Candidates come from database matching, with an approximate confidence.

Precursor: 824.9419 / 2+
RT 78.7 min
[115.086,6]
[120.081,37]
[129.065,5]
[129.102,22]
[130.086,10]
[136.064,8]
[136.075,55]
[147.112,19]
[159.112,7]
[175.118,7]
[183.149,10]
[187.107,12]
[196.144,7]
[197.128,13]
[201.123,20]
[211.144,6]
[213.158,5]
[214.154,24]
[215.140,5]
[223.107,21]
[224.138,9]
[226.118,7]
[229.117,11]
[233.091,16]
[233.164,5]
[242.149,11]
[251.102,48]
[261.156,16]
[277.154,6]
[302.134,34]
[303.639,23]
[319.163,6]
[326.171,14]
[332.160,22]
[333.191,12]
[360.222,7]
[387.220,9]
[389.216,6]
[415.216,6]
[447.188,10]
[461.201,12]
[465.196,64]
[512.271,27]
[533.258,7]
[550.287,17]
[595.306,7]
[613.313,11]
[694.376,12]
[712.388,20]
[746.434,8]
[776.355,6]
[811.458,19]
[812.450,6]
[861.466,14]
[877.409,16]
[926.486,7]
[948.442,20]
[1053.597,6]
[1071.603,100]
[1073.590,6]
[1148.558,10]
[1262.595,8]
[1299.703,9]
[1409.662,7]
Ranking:
  YSVDIPLDK[Carboxymethyl]TVVNK (prob. 0.70)
Annotated peaks:
- y9, 1071.603
- b4, 465.196
- immonium Y, 136.075
- b2, 251.102
- DK[Carboxymethyl] internal, 302.134
- PLDK[Carboxymethyl] internal, 512.271
- y1-H2O, 129.102
- b3-H2O, 332.160
- a2, 223.107
- PLDK[Carboxymethyl]TV internal, 712.388
- TV internal, 201.123
- y1, 147.112
- y2, 261.156
- b2-H2O, 233.091
- y7, 861.466
- DIP internal, 326.171
- SV internal, 187.107
- PLDK[Carboxymethyl]T internal, 613.313
- DI internal, 229.117
- IP-CO internal, 183.149
- y1-NH3, 130.086
- b4-H2O, 447.188
- y11, 1299.703
- K[Carboxymethyl]TV internal, 387.220
- y6, 746.434
- y3, 360.222
- SV-CO internal, 159.112
- LDK[Carboxymethyl] internal, 415.216
- IP internal, 211.144
- y9-H2O, 1053.597

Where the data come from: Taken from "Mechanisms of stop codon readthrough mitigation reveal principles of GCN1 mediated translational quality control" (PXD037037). Species in the dataset: Caenorhabditis elegans and Homo sapiens. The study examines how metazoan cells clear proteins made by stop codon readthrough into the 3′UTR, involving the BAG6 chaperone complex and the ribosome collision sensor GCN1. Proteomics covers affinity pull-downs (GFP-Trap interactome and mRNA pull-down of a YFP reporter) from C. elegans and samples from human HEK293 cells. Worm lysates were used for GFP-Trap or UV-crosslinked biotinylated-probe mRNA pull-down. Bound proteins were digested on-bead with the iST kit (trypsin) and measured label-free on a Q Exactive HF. Digestion enzyme: trypsin. Precursors were fragmented using HCD; instrument: Q Exactive HF.